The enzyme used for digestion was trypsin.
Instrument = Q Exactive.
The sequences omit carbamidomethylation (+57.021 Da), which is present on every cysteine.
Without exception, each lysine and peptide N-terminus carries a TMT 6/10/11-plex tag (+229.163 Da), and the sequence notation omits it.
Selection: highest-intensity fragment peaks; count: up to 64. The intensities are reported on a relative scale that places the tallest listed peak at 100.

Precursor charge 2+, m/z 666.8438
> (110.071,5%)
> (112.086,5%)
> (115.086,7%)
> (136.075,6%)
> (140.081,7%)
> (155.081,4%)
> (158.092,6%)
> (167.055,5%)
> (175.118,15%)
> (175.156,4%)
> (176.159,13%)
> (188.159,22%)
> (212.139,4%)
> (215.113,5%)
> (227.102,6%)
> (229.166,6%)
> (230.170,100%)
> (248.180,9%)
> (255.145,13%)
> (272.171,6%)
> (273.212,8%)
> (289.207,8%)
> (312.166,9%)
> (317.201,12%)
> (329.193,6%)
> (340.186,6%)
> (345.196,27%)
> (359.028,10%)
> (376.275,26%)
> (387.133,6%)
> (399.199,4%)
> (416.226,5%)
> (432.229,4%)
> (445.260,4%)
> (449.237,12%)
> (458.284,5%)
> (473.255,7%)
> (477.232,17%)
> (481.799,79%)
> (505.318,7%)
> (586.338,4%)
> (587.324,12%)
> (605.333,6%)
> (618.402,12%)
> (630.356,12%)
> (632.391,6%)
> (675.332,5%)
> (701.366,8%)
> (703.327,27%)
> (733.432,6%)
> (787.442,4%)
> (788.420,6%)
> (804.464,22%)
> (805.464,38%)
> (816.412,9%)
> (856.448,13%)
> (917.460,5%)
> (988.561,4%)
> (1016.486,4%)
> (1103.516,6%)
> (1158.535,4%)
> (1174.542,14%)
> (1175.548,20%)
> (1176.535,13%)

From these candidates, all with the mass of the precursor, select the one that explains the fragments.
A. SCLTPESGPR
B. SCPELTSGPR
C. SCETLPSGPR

SCPELTSGPR, listed as B.

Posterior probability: 0.99
Fragment assignments:
- 230.170: tag ion
- 703.327: b4
- 477.232: b2
- 175.118: y1
- 255.145: y2-NH3
- 856.448: y8
- 630.356: y6
- 449.237: a2
- 317.201: b1
- 312.166: y3-NH3
- 816.412: b5
- 289.207: a1
- 158.092: y1-NH3
- 340.186: internal PEL
- 387.133: internal CPE
- 272.171: y2
- 329.193: y3
- 788.420: a5
- 416.226: y4
- 112.086: imm(R-NH3)
- 675.332: a4
- 917.460: b6
- 1016.486: y9
- 399.199: y4-NH3